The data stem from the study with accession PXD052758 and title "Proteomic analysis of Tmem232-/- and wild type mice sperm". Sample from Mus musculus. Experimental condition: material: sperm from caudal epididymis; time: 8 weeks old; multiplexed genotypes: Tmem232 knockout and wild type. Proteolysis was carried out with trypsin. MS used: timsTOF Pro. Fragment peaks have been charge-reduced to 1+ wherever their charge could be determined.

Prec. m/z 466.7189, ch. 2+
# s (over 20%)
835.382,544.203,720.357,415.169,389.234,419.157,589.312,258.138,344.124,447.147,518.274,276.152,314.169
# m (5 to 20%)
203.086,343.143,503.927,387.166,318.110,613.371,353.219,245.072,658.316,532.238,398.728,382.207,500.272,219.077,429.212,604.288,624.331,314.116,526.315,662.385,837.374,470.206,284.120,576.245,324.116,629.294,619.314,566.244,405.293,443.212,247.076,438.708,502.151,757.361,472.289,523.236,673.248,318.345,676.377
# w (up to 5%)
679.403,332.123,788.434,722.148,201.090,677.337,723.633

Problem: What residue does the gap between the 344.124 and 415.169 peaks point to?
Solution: Taking the difference yields 71.045, in agreement with alanine (A), residue mass 71.037.

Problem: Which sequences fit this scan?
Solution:
1) PDMAEIEK (99%)

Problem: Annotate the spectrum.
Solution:
835.382: y7
544.203: b5
720.357: y6
415.169: b4
389.234: y3
589.312: y5
258.138: y2-H2O
344.124: b3
447.147: int(DMAE)
518.274: y4
276.152: y2
314.169: int(AEI)
387.166: a4
318.110: int(DMA)
500.272: y4-H2O
314.116: int(MAE-H2O)
443.212: int(AEIE)
332.123: int(MAE)

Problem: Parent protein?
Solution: Thymosin beta-4 (Tmsb4x, P20065), residues 11 to 18.

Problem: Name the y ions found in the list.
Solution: y2, y3, y4, y5, y6 and y7.

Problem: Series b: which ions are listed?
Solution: b3, b4 and b5.